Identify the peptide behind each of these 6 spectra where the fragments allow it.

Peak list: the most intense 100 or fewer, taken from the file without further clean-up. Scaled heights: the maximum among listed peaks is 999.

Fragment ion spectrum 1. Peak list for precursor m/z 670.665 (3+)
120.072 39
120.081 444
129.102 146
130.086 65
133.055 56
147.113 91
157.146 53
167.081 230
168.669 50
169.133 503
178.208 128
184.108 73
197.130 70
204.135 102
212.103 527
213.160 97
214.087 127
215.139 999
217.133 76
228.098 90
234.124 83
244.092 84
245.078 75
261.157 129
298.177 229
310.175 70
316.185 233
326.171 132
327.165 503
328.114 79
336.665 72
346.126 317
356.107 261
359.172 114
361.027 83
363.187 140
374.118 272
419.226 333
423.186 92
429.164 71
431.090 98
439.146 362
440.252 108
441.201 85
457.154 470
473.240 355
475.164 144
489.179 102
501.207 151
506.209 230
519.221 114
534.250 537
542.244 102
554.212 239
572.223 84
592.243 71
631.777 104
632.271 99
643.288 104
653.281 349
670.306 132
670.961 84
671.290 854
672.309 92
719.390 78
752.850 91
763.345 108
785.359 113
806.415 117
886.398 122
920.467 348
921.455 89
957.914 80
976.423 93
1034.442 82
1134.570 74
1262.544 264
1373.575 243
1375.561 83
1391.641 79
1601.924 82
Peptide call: QDQFPFLDVNSSAVVSEK (0.90)
Bond coverage: 9 of 17
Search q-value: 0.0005
Residues the ladder does not order: Q1-D2, Q3-F4, P5-F6, D8-V9, S12-V15, S16-E17
Peak assignments:
- y1, 147.11
- y3, 363.19
- y7, 719.39
- y8, 806.42
- y9, 920.47
- y11, 1134.57
- b2, 244.09
- b4, 519.22
- b6, 763.35
- y1-H2O, 129.10
- y1-NH3, 130.09
- b4-H2O, 501.21
- imm F, 120.08

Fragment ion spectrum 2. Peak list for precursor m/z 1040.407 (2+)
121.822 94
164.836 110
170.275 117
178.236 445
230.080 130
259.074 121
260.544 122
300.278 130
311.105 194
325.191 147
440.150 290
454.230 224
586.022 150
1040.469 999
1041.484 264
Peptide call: YM[Oxidation]EMETEPLNEESM[Oxidation]DTV (0.40) or YM[Oxidation]EM[Oxidation]ETEPLNEESMDTV (0.15)
Too few site-determining ions to place the modification firmly.
Peak assignments (top candidate):
- b2, 311.11
- b3, 440.15
- int. EPLN, 454.23

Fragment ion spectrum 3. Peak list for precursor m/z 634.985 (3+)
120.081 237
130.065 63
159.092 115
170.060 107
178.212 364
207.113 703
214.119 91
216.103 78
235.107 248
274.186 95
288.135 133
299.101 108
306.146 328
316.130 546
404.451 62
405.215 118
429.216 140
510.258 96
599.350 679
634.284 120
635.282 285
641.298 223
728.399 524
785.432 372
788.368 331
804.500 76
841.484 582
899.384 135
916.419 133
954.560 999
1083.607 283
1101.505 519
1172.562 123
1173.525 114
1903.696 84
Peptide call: SFAVVNLAGQQFMDFTK (0.99)
Bond coverage: 8 of 16
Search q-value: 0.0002
Residues the ladder does not order: S1-F2, V5-A8, G9-Q10, D14-K17
Peak assignments:
- y4, 510.26
- y5, 641.30
- y6, 788.37
- y7, 916.42
- y9, 1101.51
- b2, 235.11
- b3, 306.15
- b4, 405.22
- b3-H2O, 288.14
- a2, 207.11
- int. VN, 214.12
- imm F, 120.08

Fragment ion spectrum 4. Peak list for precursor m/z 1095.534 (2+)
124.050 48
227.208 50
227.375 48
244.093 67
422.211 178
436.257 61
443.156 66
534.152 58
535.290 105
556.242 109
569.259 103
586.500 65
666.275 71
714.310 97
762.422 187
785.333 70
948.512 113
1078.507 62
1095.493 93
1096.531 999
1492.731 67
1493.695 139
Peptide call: [Gln->pyro-Glu]-QIENTDTGTDLASVNILM[Oxidation]QK (0.90)
Bond coverage: 6 of 19
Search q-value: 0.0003
Residues the ladder does not order: Q1-T5, D6-T7, G8-A12, S13-V14, N15-I16, M18-K20
Peak assignments:
- y3, 422.21
- y4, 535.29
- y6, 762.42
- y8, 948.51
- b5, 569.26
- b7, 785.33
- b6-H2O, 666.28
- int. EN, 244.09

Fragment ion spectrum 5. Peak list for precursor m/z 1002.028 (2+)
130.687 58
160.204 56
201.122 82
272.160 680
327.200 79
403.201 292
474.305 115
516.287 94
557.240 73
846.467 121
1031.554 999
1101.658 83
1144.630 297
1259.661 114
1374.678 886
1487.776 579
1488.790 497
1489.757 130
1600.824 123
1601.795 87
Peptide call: SLAMILDDIGQTEAASVIR (0.99)
Bond coverage: 10 of 18
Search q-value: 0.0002
Residues the ladder does not order: S1-L2, G10-Q11, T12-A15, S16-R19
Peak assignments:
- y4, 474.31
- y8, 846.47
- y10, 1031.55
- y11, 1144.63
- y12, 1259.66
- y13, 1374.68
- y14, 1487.78
- y15, 1600.82
- b2, 201.12
- b3, 272.16
- b4, 403.20
- b5, 516.29
- y14 13C, 1488.79

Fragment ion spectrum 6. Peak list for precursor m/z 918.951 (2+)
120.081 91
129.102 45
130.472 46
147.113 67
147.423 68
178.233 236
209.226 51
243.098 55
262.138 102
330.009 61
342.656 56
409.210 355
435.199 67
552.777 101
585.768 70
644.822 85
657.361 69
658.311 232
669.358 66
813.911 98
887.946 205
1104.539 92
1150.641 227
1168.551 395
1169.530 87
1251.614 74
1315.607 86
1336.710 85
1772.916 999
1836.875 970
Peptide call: LM[Oxidation]DRHEALGEFIFDK (0.90)
Bond coverage: 6 of 14
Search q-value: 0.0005
Residues the ladder does not order: L1-A7, L8-E10
Peak assignments:
- y1, 147.11
- y2, 262.14
- y3, 409.21
- y5, 669.36
- b7²⁺, 435.20
- b10, 1168.55
- b11, 1315.61
- b11²⁺, 658.31
- y1-H2O, 129.10
- y11-NH3²⁺, 644.82
- b10-CH4SO, 1104.54
- b11-CH4SO, 1251.61
- imm F, 120.08

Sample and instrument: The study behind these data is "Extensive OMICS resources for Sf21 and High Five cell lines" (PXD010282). The study's record names Spodoptera frugiperda and Trichoplusia ni. Digestion of the proteins employed trypsin. Note that fragments of known charge are reported as if singly charged.